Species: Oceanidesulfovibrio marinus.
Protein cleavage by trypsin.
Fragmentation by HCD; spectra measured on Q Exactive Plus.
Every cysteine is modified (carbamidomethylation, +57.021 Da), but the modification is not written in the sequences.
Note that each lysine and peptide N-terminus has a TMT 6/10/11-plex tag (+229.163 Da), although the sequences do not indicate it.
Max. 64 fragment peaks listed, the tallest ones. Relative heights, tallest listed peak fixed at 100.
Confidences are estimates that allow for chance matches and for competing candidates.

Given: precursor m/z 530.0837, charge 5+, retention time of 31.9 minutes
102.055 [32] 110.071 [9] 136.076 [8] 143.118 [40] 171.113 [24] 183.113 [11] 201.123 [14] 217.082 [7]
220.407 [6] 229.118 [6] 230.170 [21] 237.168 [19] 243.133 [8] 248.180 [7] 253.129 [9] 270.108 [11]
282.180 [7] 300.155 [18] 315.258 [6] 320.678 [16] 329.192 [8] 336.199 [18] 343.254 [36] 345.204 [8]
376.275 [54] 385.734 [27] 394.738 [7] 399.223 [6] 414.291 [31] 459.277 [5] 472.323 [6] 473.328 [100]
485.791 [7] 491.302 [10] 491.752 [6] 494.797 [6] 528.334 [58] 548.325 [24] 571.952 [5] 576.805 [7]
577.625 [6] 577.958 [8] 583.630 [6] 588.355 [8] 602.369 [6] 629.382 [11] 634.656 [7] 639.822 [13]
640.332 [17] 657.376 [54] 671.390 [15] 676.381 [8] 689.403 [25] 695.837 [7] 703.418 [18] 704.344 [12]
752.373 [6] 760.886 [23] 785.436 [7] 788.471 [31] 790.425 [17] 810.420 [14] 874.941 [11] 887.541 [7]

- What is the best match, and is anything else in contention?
  * LANEAGIEVIEHDHVNQGDK 99%

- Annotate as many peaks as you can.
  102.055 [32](E immonium) 110.071 [9](H immonium) 136.076 [8](?) 143.118 [40](GI-CO internal) 171.113 [24](GI internal) 183.113 [11](?) 201.123 [14](EV-CO internal) 217.082 [7](?)
220.407 [6](?) 229.118 [6](EV internal) 230.170 [21](intact tag) 237.168 [19](?) 243.133 [8](IE internal) 248.180 [7](?) 253.129 [9](?) 270.108 [11](?)
282.180 [7](?) 300.155 [18](GIE internal) 315.258 [6](a(1)) 320.678 [16](?) 329.192 [8](?) 336.199 [18](?) 343.254 [36](b(1)) 345.204 [8](?)
376.275 [54](y(1)) 385.734 [27](?) 394.738 [7](?) 399.223 [6](GIEV internal) 414.291 [31](b(2)) 459.277 [5](?) 472.323 [6](?) 473.328 [100](?)
485.791 [7](?) 491.302 [10](y(2)) 491.752 [6](?) 494.797 [6](?) 528.334 [58](b(3)) 548.325 [24](y(3)) 571.952 [5](?) 576.805 [7](?)
577.625 [6](?) 577.958 [8](?) 583.630 [6](y(13) 3+) 588.355 [8](?) 602.369 [6](?) 629.382 [11](a(4)) 634.656 [7](?) 639.822 [13](y(9) 2+)
640.332 [17](y(15) 3+) 657.376 [54](b(4)) 671.390 [15](?) 676.381 [8](y(4)) 689.403 [25](?) 695.837 [7](y(10)-NH3 2+) 703.418 [18](?) 704.344 [12](y(10) 2+)
752.373 [6](y(11)-NH3 2+) 760.886 [23](y(11) 2+) 785.436 [7](b(6)) 788.471 [31](?) 790.425 [17](y(5)) 810.420 [14](y(12) 2+) 874.941 [11](y(13) 2+) 887.541 [7](?)

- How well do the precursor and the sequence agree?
  Against the calculated m/z of 530.0836, the error is +0.2 ppm.

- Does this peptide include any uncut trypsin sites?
  Zero missed sites.

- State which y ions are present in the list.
  y1, y2, y3, y4, y5, y9, y10, y11, y12, y13 and y15.